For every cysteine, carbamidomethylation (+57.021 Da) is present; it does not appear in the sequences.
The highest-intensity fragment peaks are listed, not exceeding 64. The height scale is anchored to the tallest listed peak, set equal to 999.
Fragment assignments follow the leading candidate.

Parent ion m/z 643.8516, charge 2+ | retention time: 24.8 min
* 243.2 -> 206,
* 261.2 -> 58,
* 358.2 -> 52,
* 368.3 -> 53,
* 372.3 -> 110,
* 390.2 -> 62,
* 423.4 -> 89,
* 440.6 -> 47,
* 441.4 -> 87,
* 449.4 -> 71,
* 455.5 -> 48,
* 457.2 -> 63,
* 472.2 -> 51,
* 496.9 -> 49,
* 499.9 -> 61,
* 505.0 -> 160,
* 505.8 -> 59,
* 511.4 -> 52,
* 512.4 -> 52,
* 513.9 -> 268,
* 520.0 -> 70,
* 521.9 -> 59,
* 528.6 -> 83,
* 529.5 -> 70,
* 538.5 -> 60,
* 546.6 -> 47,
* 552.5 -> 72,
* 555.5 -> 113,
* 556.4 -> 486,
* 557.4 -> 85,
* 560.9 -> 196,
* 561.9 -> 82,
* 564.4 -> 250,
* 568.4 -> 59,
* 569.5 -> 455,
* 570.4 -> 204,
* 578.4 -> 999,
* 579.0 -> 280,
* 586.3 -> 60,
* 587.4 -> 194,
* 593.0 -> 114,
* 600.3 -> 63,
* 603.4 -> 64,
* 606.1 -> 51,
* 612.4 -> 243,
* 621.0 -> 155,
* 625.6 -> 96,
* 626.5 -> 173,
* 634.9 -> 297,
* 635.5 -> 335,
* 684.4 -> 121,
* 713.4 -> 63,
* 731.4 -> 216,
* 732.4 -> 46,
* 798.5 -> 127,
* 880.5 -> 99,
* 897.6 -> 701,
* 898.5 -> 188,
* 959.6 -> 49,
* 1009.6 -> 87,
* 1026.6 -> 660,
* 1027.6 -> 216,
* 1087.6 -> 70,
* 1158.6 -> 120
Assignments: y_2 (261.2), y_3 (390.2), y_5 (603.4), y_6 (731.4), y_8 (959.6), y_9 (1087.6), y_10 (1158.6), b_4 (441.4), b_5 (556.4), b_6 (684.4), b_7 (798.5), b_8 (897.6), b_9 (1026.6), b_9^2+ (513.9), b_10^2+ (578.4), y_2-18 (243.2), y_3-18 (372.3), y_5-17 (586.3), y_6-18 (713.4), b_4-18 (423.4), b_5-18 (538.5), b_8-17 (880.5), b_9-17 (1009.6), precursor-18^2+ (634.9), b_5 13C (557.4), y_6 13C (732.4), b_8 13C (898.5), b_9 13C (1027.6)
Best match: KAKIDQNVEEL (99%)
Intensity explained: 57%; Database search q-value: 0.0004; Source protein: Apolipoprotein A-IV (APOA4, P06727); Location: 187-197; Taxon: Homo sapiens; Neutral mass: 1285.689 Da

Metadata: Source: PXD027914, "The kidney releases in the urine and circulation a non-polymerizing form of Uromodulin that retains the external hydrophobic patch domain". The sample comes from Homo sapiens. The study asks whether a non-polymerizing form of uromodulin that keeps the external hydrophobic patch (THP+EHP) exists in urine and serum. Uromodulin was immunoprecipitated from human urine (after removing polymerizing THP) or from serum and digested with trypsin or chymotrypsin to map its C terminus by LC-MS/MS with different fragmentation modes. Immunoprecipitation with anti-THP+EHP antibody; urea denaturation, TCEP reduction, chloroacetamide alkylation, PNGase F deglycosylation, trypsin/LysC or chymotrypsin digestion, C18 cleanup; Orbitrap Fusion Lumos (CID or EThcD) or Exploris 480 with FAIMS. Conditions of this sample: method: Orbitrap Fusion Lumos, chymotrypsin digest, CID. Cleaved with chymotrypsin. The data were collected using CID fragmentation. Expect fragment mass errors of up to 0.5 m/z.